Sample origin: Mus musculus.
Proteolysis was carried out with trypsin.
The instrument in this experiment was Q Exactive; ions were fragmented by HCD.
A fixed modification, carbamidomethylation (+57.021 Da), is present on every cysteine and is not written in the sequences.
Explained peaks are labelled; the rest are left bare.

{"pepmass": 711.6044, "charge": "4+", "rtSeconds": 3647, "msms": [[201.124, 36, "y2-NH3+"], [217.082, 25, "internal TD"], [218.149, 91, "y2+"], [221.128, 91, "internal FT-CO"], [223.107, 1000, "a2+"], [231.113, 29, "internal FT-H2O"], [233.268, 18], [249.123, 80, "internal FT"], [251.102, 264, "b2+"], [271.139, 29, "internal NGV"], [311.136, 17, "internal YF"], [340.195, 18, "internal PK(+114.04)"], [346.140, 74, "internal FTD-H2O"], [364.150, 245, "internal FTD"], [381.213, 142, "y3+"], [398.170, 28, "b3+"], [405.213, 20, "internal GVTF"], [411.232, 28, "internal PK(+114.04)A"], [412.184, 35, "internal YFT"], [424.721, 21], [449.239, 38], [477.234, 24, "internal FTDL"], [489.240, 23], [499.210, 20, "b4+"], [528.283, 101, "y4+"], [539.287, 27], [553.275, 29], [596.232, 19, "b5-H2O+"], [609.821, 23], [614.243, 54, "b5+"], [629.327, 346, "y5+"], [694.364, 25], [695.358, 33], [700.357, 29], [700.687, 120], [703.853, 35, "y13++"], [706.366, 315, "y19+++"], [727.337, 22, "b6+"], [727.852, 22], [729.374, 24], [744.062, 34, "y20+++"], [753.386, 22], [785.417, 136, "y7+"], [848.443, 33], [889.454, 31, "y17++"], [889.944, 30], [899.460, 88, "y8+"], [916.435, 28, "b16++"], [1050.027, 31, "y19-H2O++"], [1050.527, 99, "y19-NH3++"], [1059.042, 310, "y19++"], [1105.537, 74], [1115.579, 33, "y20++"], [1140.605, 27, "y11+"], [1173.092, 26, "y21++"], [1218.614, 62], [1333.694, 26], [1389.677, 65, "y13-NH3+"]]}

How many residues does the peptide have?
It has 25 residues.

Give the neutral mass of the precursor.
By the relation M = (m/z − 1.00728) × 4, M is 2842.388 Da.

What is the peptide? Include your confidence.
SYFTDLPK(+114.04)AQTAHEGALNGVTFYAK (confidence 0.99)